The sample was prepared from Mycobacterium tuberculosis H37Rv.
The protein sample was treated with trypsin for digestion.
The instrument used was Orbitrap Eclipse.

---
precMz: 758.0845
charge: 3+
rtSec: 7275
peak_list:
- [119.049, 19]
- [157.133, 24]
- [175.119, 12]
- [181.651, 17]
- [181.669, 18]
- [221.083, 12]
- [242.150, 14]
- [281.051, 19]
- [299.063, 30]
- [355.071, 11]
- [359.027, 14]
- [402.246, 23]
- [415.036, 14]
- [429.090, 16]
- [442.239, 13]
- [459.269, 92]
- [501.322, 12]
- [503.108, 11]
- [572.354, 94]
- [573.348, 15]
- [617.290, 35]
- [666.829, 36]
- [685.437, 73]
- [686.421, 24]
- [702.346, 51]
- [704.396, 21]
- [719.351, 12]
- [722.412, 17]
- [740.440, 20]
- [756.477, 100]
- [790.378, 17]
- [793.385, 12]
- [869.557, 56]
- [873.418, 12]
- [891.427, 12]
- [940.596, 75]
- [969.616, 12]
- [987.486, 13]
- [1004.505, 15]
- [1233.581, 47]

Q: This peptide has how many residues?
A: Number of residues: 23.

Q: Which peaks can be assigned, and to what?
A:
175.12  y1 +R
402.25  y4 +GGL
459.27  y5 +G
572.35  y6 +I
685.44  y7 +I
756.48  y8 +A
869.56  y9 +L
940.60  y10 +A
242.15  b3 +AIG
790.38  b8
891.43  b9 +T
1004.51  b10 +I
1233.58  b12 +ND
442.24  y5-NH3
873.42  b9-H2O
987.49  b10-NH3
157.13  a2

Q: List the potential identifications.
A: AIGAQYDATINDVALAIIGGGLR (prob. 99%)

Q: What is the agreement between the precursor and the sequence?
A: The expected m/z is 758.0814, making the error +4.1 ppm.